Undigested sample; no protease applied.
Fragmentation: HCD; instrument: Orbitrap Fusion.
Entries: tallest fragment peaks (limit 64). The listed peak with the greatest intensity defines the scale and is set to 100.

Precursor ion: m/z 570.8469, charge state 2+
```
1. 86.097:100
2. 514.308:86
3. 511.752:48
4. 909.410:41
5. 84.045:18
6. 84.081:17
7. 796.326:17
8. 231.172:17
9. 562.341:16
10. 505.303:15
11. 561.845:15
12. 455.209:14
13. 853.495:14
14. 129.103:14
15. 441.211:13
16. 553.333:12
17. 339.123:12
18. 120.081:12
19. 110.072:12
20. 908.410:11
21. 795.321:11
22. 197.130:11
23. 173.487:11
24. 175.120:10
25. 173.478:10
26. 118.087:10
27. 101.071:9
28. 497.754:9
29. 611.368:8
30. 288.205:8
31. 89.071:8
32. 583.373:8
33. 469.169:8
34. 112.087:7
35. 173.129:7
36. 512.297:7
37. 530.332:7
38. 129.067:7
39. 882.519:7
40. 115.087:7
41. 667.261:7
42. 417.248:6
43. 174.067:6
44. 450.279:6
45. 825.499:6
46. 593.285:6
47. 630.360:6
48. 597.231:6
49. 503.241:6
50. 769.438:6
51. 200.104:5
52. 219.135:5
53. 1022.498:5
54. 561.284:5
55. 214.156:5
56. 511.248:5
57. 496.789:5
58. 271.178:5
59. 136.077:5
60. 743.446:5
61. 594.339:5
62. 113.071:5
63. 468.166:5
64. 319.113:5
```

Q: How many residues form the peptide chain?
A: The peptide is 9 residues long.

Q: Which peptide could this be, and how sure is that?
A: QLRNVIERL [99%]

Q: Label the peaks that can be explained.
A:
| m/z | ion |
|---|---|
| 84.045 | E-18 immonium |
| 86.097 | L/I immonium |
| 101.071 | a1 |
| 112.087 | R-17 immonium |
| 214.156 | a2 |
| 271.178 | y2-17 |
| 288.205 | y2 |
| 417.248 | y3 |
| 450.279 | y7(2+) |
| 496.789 | b8-17(2+) |
| 505.303 | b8(2+) |
| 512.297 | b4 |
| 530.332 | y4 |
| 561.845 | precursor-18(2+) |
| 562.341 | precursor-17(2+) |
| 583.373 | a5 |
| 594.339 | b5-17 |
| 611.368 | b5 |
| 743.446 | y6 |
| 825.499 | a7 |
| 853.495 | b7 |
| 882.519 | y7-17 |